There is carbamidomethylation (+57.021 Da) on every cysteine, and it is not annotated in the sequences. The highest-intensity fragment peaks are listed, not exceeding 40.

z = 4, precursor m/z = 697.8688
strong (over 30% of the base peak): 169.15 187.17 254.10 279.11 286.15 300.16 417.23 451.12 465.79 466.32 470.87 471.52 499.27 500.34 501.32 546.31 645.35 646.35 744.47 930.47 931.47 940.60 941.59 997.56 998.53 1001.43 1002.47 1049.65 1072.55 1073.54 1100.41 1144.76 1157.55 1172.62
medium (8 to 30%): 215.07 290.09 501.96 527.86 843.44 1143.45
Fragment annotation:
417.23 → y4
546.31 → y5 +E
645.35 → y6 +V
744.47 → y7 +V
843.44 → y8 +V
940.60 → y9 +P
470.87 → y9++
997.56 → y10 +G
499.27 → y10++
451.12 → b4
1072.55 → b21++
646.35 → y6 M+1
941.59 → y9 M+1
998.53 → y10 M+1
Peptide matches:
  DGYDVAAPYAREVVDAVGPVVVEAAKK, probability 90%
Modified residues: none
Formula: C125H198N32O40
Monoisotopic mass: 2787.4443 Da
Share of listed intensity explained: 42%
Bond coverage: 8 of 26
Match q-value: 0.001
Observed mass: 2787.446 Da
Order not shown by the fragments: D1-D4, V5-V17, A24-K27

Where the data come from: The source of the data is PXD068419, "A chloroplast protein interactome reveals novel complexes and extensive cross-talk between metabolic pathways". The analysed material came from Chlamydomonas reinhardtii. The sample: material: cells; genotype: expressing Venus-3xFLAG-tagged chloroplast protein; treatment: anti-FLAG affinity purification; medium: TP medium, air bubbling, 150 umol photons m-2 s-1 light; extract: FLAG pull-down eluate, in-gel tryptic digest. For digestion, trypsin was used. Instrument: Orbitrap Fusion Lumos. Fragment masses are of low resolution, good to about 0.5 m/z.